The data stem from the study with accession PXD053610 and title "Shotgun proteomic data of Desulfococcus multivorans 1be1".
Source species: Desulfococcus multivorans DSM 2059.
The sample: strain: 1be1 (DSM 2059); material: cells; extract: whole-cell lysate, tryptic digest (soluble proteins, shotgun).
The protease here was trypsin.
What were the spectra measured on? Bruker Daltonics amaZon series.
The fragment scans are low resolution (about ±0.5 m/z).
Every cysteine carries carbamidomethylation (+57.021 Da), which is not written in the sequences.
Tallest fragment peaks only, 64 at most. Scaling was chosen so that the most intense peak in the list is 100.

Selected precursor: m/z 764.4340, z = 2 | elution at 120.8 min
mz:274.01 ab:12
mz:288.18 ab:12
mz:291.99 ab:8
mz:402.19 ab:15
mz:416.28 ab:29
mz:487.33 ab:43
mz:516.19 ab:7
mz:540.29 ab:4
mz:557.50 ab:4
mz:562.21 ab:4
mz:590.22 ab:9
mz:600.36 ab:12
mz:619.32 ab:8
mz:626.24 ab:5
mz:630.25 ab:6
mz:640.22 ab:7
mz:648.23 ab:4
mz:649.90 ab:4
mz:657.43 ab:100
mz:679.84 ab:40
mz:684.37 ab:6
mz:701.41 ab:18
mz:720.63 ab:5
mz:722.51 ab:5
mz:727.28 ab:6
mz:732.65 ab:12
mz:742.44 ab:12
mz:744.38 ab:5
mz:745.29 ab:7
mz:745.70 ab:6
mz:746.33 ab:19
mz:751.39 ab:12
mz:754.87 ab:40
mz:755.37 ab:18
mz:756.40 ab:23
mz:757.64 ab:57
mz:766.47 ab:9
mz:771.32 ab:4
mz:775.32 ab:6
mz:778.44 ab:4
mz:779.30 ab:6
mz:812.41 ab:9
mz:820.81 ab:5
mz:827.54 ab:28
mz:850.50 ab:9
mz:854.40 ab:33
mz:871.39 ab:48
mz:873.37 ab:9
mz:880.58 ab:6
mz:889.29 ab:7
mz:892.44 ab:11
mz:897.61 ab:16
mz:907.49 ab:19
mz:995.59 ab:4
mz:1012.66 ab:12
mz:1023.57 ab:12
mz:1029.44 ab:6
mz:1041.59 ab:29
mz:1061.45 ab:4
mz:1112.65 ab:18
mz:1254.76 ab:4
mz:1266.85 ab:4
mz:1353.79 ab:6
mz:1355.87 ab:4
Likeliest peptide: ICELNAAVGLAQLR
Posterior probability: 99%
Modifications: only the fixed ones
Elemental formula: C65H114N20O20S
Calculated mass: 1526.8239 Da
Precursor error: +19.3 ppm
Share of listed intensity explained: 52%
Taxon: Desulfococcus multivorans
Measured neutral mass: 1526.853 Da
Residues the ladder does not order: I1-C2, E3-L4
Peak assignments: 274.01 = b2, 288.18 = y2, 416.28 = y3, 487.33 = y4, 516.19 = b4, 600.36 = y5, 630.25 = b5, 657.43 = y6, 684.37 = b6-NH3, 701.41 = b6, 744.38 = a7, 756.40 = y7, 827.54 = y8, 854.40 = b8-NH3, 871.39 = b8, 880.58 = y9-H2O, 995.59 = y10-NH3, 1012.66 = y10, 1023.57 = b10-H2O, 1041.59 = b10, 1112.65 = b11, 1254.76 = y12, 1353.79 = b13